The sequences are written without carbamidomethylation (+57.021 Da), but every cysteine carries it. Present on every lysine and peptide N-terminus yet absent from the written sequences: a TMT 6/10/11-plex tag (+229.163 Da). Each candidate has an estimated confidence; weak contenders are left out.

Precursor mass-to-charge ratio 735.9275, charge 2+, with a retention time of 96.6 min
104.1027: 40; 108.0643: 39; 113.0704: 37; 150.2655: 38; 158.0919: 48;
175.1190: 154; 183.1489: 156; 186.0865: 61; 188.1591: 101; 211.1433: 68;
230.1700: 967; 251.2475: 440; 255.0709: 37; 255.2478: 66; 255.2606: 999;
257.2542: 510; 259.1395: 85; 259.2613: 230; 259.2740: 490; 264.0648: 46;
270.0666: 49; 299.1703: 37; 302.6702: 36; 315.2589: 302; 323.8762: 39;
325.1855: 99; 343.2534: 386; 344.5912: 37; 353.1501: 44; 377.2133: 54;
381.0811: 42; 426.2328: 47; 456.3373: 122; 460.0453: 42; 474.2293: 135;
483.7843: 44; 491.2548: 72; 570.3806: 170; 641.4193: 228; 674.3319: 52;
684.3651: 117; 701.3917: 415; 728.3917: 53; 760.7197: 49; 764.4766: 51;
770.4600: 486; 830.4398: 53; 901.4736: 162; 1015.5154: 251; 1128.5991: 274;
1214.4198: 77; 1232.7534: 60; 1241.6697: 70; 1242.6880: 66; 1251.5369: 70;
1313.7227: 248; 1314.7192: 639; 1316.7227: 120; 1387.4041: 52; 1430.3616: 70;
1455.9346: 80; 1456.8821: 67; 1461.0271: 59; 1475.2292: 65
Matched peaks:
ion	m/z
y1	175.12
y3	377.21
y4	491.25
y5^2	302.67
y6	701.39
y7	830.44
y8	901.47
y9	1015.52
y10	1128.60
b1	343.25
b2	456.34
b3	570.38
b4	641.42
b5	770.46
y1-17	158.09
y2-17	259.14
y4-17	474.23
y6-17	684.37
a1	315.26
int INA	299.17
int PIN	325.19
int PINT	426.23
intact tag	230.17
Rank 1: IINAEPINTTR
Assignment confidence: very high, 99%
Mods: only the fixed ones | Elemental formula: C61[13C]4H112N17[15N]O20 | Monoisotopic mass: 1469.8405 Da | Matched intensity: 46% | Organism: Mytilus galloprovincialis | Residues whose order the peaks leave open: none

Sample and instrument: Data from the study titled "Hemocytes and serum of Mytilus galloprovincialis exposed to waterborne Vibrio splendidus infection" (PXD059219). Organism: Mytilus galloprovincialis. Sample details: run type: fraction series; material: hemocytes; tmt mix: 5 control and 5 Vibrio splendidus infected pools; fraction: high pH fraction 5. Digestion of the proteins employed trypsin. For these measurements the instrument was LTQ Orbitrap Elite.